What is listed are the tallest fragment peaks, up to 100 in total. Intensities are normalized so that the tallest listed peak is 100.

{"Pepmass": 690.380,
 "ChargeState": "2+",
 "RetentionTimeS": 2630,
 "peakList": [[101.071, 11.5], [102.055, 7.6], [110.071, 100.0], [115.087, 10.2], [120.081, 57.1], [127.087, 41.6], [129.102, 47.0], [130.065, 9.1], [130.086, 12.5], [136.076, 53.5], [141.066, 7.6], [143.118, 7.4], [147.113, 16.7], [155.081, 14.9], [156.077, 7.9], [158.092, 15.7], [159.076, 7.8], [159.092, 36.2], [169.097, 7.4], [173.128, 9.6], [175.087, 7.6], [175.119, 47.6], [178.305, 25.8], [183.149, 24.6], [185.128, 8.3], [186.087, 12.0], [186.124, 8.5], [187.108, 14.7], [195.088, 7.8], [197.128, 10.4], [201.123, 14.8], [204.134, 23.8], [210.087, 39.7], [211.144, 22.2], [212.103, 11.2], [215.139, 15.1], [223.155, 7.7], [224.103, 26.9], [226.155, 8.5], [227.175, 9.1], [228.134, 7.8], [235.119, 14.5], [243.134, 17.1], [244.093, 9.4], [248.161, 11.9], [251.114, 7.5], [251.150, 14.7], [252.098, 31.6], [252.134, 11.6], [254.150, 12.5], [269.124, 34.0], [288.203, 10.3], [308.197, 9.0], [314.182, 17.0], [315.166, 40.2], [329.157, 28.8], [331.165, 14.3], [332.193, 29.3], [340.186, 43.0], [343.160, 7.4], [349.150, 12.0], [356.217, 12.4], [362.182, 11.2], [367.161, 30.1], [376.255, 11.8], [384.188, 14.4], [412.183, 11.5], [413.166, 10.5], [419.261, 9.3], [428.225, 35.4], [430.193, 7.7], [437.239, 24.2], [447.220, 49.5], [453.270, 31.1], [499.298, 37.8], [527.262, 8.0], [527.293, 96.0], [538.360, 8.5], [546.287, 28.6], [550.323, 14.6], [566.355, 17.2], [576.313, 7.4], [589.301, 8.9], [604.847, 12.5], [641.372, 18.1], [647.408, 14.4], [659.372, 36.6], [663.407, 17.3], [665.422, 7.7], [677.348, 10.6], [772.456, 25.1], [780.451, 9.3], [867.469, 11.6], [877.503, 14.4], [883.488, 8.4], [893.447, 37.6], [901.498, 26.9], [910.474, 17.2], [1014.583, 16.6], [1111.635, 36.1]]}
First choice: NGPPLEILVDQGK 0.99
Mods: none | Chemical formula: C61H102N16O20 | Share of listed intensity explained: 38% | Backbone bonds with an ion: 11 of 12 | Protein: S-formylglutathione hydrolase (O3P69_008535, A0AAW0SKI5) | Protein's organism: Scylla paramamosain | Precursor neutral mass: 1378.745 Da | Cleavage: one end was not made by the enzyme | Order not fixed by the main ion series: N1-G2
Peaks accounted for: {"y4": 447.22, "y1-H2O": 129.10, "int(PLE)": 340.19, "y3-NH3": 315.17, "y6": 659.37, "y10": 1111.64, "b3": 269.12, "b3-NH3": 252.10, "int(PLEI)": 453.27, "y3": 332.19, "y5": 546.29, "y8": 901.50, "y7": 772.46, "int(PPLE)": 437.24, "y2": 204.13, "int(PPLEIL)": 663.41, "int(PLEIL)": 566.36, "y3-H2O": 314.18, "y1": 147.11, "y9": 1014.58, "y2-NH3": 187.11, "int(PPLEI)": 550.32, "y1-NH3": 130.09, "y11 2+": 604.85, "int(LEI)": 356.22, "b4-NH3": 349.15, "int(GPP)": 252.13, "immonium Q": 101.07, "int(PPL)": 308.20, "y2-H2O": 186.12, "y8-H2O": 883.49, "int(PLEILV)": 665.42, "y4-NH3": 430.19, "immonium E": 102.06, "b3-H2O": 251.11, "int(VDQ)": 343.16}

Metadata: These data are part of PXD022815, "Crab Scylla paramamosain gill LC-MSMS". The specimen is from Scylla paramamosain. Protein digestion was performed with trypsin. For these measurements the instrument was Orbitrap Fusion Lumos and fragmentation was done by HCD.